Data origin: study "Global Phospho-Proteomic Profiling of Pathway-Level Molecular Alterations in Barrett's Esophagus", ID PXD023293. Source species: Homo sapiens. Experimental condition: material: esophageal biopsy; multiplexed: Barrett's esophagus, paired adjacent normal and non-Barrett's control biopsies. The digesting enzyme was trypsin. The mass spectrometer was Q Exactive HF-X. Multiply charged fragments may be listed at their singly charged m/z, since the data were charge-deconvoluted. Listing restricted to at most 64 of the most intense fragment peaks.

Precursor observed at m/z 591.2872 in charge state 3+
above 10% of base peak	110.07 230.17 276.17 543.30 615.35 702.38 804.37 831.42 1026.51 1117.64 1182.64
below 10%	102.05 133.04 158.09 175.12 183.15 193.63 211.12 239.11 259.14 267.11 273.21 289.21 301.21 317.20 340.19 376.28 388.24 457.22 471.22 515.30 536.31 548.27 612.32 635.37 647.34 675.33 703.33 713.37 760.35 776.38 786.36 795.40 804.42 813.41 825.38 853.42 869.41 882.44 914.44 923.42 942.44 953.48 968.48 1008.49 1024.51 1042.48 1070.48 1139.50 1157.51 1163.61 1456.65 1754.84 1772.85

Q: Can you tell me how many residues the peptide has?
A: It contains 13 residues.

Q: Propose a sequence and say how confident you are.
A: [TMT6plex]-SPEC[Carbamidomethyl]THESPLETR
Match confidence: 99%

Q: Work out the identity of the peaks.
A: y(1) +R = 175.12, y(2) +T = 276.17, y(5) +PLE = 615.35, y(6) +S = 702.38, y(7) +E = 831.42, y(8) +H = 968.48, b(1) +[TMT6plex]-S = 317.20, b(3) +PE = 543.30, b(4) +C[Carbamidomethyl] = 703.33, b(5) +T = 804.37, b(6)(2+) +H = 471.22, b(7) +E = 1070.48, b(8) +S = 1157.51, y(1)-17 = 158.09, y(2)-17 = 259.14, y(7)-18 = 813.41, b(5)-18 = 786.36, b(6)-18 = 923.42, b(8)-18 = 1139.50, a(1) = 289.21, a(3) = 515.30, a(4) = 675.33, a(5) = 776.38, a(7) = 1042.48, internal-TH-28 = 211.12, internal-TH = 239.11, internal-HE = 267.11, internal-PLE = 340.19, imm(E) = 102.05, imm(H) = 110.07, imm(C(cam)) = 133.04, intact tag = 230.17

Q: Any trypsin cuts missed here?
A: None.

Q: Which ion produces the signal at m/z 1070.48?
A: m/z 1070.48 is assigned as b(7), that is, the first 7 residues (SPECTHE), charge 1+.